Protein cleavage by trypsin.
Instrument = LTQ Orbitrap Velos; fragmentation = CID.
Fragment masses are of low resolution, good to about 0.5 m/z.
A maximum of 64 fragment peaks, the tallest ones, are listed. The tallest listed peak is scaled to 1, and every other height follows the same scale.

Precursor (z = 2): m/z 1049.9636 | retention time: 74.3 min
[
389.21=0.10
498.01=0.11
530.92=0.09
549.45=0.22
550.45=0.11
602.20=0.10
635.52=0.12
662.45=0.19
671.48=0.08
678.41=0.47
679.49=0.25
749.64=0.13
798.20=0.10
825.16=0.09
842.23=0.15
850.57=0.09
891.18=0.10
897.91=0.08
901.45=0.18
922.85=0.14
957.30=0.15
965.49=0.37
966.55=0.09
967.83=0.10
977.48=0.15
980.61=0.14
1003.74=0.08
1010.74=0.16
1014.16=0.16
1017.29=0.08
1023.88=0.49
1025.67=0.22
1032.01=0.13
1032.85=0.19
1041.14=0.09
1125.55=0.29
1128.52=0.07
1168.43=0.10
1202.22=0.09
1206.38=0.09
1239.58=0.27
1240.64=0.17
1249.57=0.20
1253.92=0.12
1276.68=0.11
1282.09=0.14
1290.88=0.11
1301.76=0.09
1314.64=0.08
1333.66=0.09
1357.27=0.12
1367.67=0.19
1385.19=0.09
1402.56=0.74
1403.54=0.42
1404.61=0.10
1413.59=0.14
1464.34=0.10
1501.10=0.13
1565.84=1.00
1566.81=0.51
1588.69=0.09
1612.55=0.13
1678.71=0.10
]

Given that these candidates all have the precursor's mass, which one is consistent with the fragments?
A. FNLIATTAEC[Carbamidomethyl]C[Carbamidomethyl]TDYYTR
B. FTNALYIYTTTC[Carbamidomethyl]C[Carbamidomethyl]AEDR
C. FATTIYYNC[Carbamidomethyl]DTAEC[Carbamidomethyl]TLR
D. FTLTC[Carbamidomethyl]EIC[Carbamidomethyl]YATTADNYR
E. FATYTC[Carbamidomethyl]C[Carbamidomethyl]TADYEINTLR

C
b and y ions matched to peaks: 1 for A, 1 for B, 12 for C, 1 for D and 3 for E.

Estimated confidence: near certain, 99%
Peak labels: 389.21 is y3, 549.45 is y4, 550.45 is y4 13C, 678.41 is y5, 850.57 is y7, 965.49 is y8, 966.55 is y8 13C, 1041.14 is p-H2O++, 1125.55 is y9, 1239.58 is y10, 1240.64 is y10 13C, 1249.57 is b10, 1333.66 is b11-NH3, 1402.56 is y11, 1403.54 is y11 13C, 1565.84 is y12, 1566.81 is y12 13C, 1678.71 is y13